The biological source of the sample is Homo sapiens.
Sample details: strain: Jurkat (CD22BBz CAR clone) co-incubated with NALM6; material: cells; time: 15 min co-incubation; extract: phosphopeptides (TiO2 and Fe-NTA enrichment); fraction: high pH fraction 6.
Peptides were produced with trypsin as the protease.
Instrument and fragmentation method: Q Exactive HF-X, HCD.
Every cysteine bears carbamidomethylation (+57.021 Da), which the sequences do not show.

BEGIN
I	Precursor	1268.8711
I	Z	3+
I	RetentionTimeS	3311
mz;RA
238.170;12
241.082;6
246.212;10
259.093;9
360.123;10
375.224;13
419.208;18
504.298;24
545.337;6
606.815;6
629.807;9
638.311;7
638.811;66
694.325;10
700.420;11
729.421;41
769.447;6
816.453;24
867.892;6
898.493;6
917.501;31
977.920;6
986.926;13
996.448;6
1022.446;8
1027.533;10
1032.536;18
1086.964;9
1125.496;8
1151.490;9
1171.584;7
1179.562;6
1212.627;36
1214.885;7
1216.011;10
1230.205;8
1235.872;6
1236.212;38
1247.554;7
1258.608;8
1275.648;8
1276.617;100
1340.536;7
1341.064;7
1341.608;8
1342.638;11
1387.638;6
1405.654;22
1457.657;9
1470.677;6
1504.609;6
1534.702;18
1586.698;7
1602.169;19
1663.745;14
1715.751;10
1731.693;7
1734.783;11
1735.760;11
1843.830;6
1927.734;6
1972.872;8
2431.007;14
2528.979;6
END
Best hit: IK[Label:2H(4)]EEPVS[Phospho]EEGEEDEEQEAEEEPM[Oxidation]DTSPSGLHSK[Label:2H(4)]
Confidence: 99%
Molecular formula: C151H227[2H]8N38O72PS; Theoretical neutral mass: 3803.5856 Da; Error: +1.5 ppm; Share of listed intensity explained: 77%; Bond coverage: 16 of 32; Species: Homo sapiens; Observed mass: 3803.591 Da; Residues whose order the peaks leave open: I1-K2, P5-V6, S7-E9, G10-E17, P27-S28, G29-H31, S32-K33
Peaks accounted for: 238.170 [y2 +SK[Label:2H(4)]], 545.337 [y5 +GLH], 729.421 [y7 +PS], 816.453 [y8 +S], 917.501 [y9 +T], 1032.536 [y10 +D], 1179.562 [y11 +M[Oxidation]], 1276.617 [y12 +P], 638.811 [y12 2+], 1405.654 [y13 +E], 1534.702 [y14 +E], 1663.745 [y15 +E], 1734.783 [y16 +A], 867.892 [y16 2+], 246.212 [b2 +IK[Label:2H(4)]], 504.298 [b4 +EE], 700.420 [b6 +PV], 1125.496 [b9 +S[Phospho]EE], 2528.979 [b21], 1258.608 [y12-H2O], 606.815 [y12-CH4SO 2+], 629.807 [y12-H2O 2+], 1387.638 [y13-H2O], 694.325 [y13-H2O 2+], 1602.169 [y29-H3PO4 2+], 769.447 [b7-H3PO4], 1027.533 [b9-H3PO4], 1342.638 [b12-H3PO4], 1457.657 [b13-H3PO4], 1586.698 [b14-H3PO4], 1715.751 [b15-H3PO4], 986.926 [b17-H3PO4 2+], 1022.446 [b18-H3PO4 2+], 1086.964 [b19-H3PO4 2+], 1151.490 [b20-H3PO4 2+], 2431.007 [b21-H3PO4], 1216.011 [b21-H3PO4 2+], 1236.212 [precursor-H3PO4 3+], 241.082 [int. EE-H2O], 259.093 [int. EE], 360.123 [int. PM[Oxidation]D]